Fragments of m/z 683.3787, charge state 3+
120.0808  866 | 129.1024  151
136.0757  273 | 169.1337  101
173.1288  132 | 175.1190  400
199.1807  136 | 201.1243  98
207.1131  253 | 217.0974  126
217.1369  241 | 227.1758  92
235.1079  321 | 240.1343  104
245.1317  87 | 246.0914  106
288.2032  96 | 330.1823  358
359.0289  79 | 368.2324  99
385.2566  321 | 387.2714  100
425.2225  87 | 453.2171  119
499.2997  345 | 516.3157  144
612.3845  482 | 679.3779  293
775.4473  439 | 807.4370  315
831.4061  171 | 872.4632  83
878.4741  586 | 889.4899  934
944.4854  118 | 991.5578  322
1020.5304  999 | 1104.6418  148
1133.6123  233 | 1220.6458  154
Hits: {"GSLM[+15.9949]GAIQGLLLAQYEVLR": 0.99}
Formula: C91H154N24O27S; Calculated monoisotopic mass: 2047.1136 Da; Mass error: +0.3 ppm; Bonds covered: 10 of 18; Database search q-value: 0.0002; Measured neutral mass: 2047.114 Da; Stretches of unproven order: G1-G9
Peak assignments: 136.0757 is imm. Y | 175.1190 is y1 | 240.1343 is b3-H2O | 288.2032 is y2 | 387.2714 is y3 | 516.3157 is y4 | 679.3779 is y5 | 807.4370 is y6 | 831.4061 is b9 | 878.4741 is y7 | 944.4854 is b10 | 991.5578 is y8 | 1104.6418 is y9

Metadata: For digestion, trypsin was used. MS/MS on Q Exactive HF, fragmentation by HCD.